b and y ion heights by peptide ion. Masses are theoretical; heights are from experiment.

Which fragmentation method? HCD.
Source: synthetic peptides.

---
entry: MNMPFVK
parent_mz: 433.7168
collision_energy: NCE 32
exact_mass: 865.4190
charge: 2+
peak_mz: [147.113,245.655,246.091,246.181,377.131,393.250,474.184,490.302,621.343,735.386]
h: [26,3,50,32,3,14,2,100,31,40]
ann: ["y1","y4++","b2","y2","b3","y3","b4","y4","y5","y6"]

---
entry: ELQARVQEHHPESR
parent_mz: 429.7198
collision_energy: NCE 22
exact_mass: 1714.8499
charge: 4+
peak_mz: [243.134,244.627,262.151,313.156,381.686,425.550,446.207,449.229,488.246,491.915,510.236,529.610,559.771,625.305]
h: [2,13,2,3,6,25,5,100,10,73,4,4,5,1]
ann: ["b2","y4++","y2","y5++","y6++","y10+++","y7++","y11+++","y4","y12+++","y8++","y13+++","y9++","y5"]

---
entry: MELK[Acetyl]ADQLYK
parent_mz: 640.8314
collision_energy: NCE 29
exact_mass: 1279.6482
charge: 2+
peak_mz: [147.113,261.090,374.174,454.248,510.790,907.488,1020.572,1149.615]
h: [7,100,30,1,4,70,72,15]
ann: ["y1","b2","b3","y7++","y8++","y7","y8","y9"]

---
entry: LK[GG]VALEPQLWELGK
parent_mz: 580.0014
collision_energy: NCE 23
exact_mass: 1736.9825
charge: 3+
peak_mz: [204.134,317.218,320.213,356.229,373.216,384.734,433.261,446.261,455.298,485.771,497.290,526.335,550.293,553.832,632.340,639.419,711.393,745.424,768.461,873.483,970.536,993.573]
h: [3,3,2,2,2,6,2,5,2,100,6,6,1,3,20,16,2,16,45,4,17,4]
ann: ["y2","y3","b5++","b2","y6++","b6++","b7++","y4","b3","y8++","b8++","b4","y9++","b9++","y5","b5","b11++","y6","b6","y7","y8","b8"]

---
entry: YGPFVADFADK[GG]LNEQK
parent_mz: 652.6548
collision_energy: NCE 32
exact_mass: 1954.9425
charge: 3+
peak_mz: [147.113,221.092,275.171,318.145,404.214,465.213,494.757,518.257,564.282,603.809,631.341,661.323,696.841,746.376,750.346,819.910,868.436,873.479,896.947,988.506,1059.543,1206.611,1321.638,1392.675,1491.744]
h: [31,32,28,9,26,9,19,100,14,26,88,16,30,30,9,13,24,41,18,86,57,36,29,44,11]
ann: ["y1","b2","y2","b3","y3","b4","y7++","y4","b5","y9++","y5","y10++","y11++","y12++","b7","y13++","y14++","y6","y15++","y7","y8","y9","y10","y11","y12"]

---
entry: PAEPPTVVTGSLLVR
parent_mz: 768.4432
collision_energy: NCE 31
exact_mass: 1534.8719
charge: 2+
peak_mz: [169.097,175.119,298.140,571.351,619.877,644.409,692.361,745.457,844.525,943.594,1044.641,1141.694,1238.747,1367.789,1438.826]
h: [8,2,9,7,100,3,2,10,12,4,4,14,18,2,1]
ann: ["b2","y1","b3","y11++","y12++","y6","b7","y7","y8","y9","y10","y11","y12","y13","y14"]

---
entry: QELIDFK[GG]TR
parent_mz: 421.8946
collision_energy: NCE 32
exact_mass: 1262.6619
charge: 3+
peak_mz: [175.119,258.108,259.656,276.167,333.190,371.193,390.704,484.277,518.305,599.304,665.373,746.372,780.400,893.484]
h: [22,14,1,100,10,15,3,3,50,2,28,3,46,6]
ann: ["y1","b2","y3++","y2","y4++","b3","y5++","b4","y3","b5","y4","b6","y5","y6"]

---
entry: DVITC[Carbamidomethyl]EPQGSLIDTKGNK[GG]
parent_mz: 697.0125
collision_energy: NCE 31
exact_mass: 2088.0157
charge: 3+
peak_mz: [215.103,261.156,328.187,375.199,429.234,432.220,445.241,501.783,560.315,573.809,637.839,661.363,686.365,718.308,750.886,776.390,830.902,881.425,889.474,937.967,1000.440,1002.558,1087.472,1089.590,1146.611,1371.723,1500.765]
h: [79,19,23,6,15,19,3,3,15,2,3,36,100,4,5,63,9,21,42,8,2,12,2,8,26,23,2]
ann: ["b2","y1","b3","y2","b4","y3","y7++","y8++","y4","y10++","y11++","y5","y12++","b6","y13++","y6","y14++","y15++","y7","y16++","b9","y8","b10","y9","y10","y12","y13"]

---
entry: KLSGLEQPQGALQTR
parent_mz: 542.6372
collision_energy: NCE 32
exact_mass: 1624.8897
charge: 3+
peak_mz: [175.119,242.186,276.167,314.687,329.218,378.716,404.225,435.743,491.272,499.324,517.309,519.783,588.346,628.366,645.368,756.425,773.426,853.478,870.479]
h: [4,3,5,2,2,2,13,41,2,18,19,2,12,23,100,47,19,7,36]
ann: ["y1","b2","y2","b6++","b3","b7++","y3","y8++","b9++","b5","y4","b10++","y5","b6","y6","b7","y7","b8","y8"]

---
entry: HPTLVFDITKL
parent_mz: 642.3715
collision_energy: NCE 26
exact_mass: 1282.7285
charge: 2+
peak_mz: [235.119,260.197,361.245,474.329,512.777,548.319,573.842,576.824,589.356,695.388,736.424,810.414,835.492,923.499,948.576,1024.546,1049.624,1146.677]
h: [100,40,17,20,10,10,63,20,7,7,10,27,10,37,10,73,67,60]
ann: ["b2","y2","y3","y4","b9++","b5","y10++","b10++","y5","b6","y6","b7","y7","b8","y8","b9","y9","y10"]

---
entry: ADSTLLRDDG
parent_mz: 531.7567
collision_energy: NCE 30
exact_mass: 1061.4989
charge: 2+
peak_mz: [187.071,191.066,274.103,306.093,344.685,375.151,395.209,438.725,462.194,488.235,496.238,575.278,688.362,757.420,789.410,872.447,876.442,991.469]
h: [53,3,14,2,6,6,3,3,39,4,1,100,85,6,36,2,69,11]
ann: ["b2","y2","b3","y3","y6++","b4","y7++","y8++","y4","b5","y9++","y5","y6","b7","y7","b8","y8","y9"]

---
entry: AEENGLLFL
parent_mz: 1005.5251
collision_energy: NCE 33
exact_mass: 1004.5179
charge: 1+
peak_mz: [201.087,279.170,330.130,392.254,444.173,501.194,614.278,727.362,874.430]
h: [93,51,56,7,16,100,67,21,2]
ann: ["b2","y2","b3","y3","b4","b5","b6","b7","b8"]

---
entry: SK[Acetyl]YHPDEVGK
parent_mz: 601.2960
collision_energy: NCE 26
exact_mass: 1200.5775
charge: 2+
peak_mz: [147.113,204.134,258.145,303.203,391.196,421.208,432.245,450.198,472.727,547.272,557.780,558.267,644.325,770.347,781.384,899.389,944.447,998.458,1055.479]
h: [12,40,60,20,4,30,13,3,15,6,10,51,100,16,48,29,65,39,22]
ann: ["y1","y2","b2","y3","y7++","b3","y4","b7++","y8++","y5","y9++","b4","y6","b6","y7","b7","y8","b8","b9"]